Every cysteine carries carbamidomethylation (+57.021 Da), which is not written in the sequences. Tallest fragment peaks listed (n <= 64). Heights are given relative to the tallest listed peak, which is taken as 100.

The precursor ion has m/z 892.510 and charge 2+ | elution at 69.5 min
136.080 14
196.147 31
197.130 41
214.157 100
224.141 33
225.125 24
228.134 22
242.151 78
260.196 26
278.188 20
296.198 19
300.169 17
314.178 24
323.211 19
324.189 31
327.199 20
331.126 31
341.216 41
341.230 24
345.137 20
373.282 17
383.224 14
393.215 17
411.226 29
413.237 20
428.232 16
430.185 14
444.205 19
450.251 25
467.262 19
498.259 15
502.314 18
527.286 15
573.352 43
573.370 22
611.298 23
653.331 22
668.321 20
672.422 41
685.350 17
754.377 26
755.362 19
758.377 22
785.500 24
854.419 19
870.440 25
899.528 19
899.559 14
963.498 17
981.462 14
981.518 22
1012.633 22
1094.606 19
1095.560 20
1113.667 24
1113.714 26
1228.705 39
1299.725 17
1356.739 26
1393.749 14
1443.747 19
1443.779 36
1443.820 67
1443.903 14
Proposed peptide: QLVSGADTLNLVAEILK 0.99
Molecular formula: C79H138N20O26; Share of listed intensity explained: 60%; Bond coverage: 14 of 16; From protein: Endosome-associated-trafficking regulator 1 (Entr1, A2AIW0); Protein positions: 402-418
Marked peaks: [(214.157, "a2"), (224.141, "b2-H2O"), (225.125, "b2-NH3"), (228.134, "internal LN"), (242.151, "b2"), (260.196, "y2"), (323.211, "b3-H2O"), (324.189, "b3-NH3"), (327.199, "internal NLV"), (341.216, "b3"), (345.137, "internal GADT"), (373.282, "y3"), (411.226, "b4-NH3"), (413.237, "internal LVAE"), (444.205, "internal DTLN"), (467.262, "b5-H2O"), (502.314, "y4"), (573.352, "y5"), (653.331, "b7-H2O"), (672.422, "y6"), (754.377, "b8-H2O"), (755.362, "b8-NH3"), (785.500, "y7"), (899.559, "y8"), (981.518, "b10-H2O"), (1012.633, "y9"), (1095.560, "b11-NH3"), (1113.667, "y10"), (1228.705, "y11"), (1299.725, "y12"), (1356.739, "y13"), (1393.749, "b14-H2O"), (1443.820, "y14")]

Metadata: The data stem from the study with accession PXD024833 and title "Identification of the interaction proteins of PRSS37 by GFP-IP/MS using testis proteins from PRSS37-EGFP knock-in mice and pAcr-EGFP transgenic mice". The sample material stems from Mus musculus. Digestion enzyme: trypsin. Acquired on TripleTOF 5600.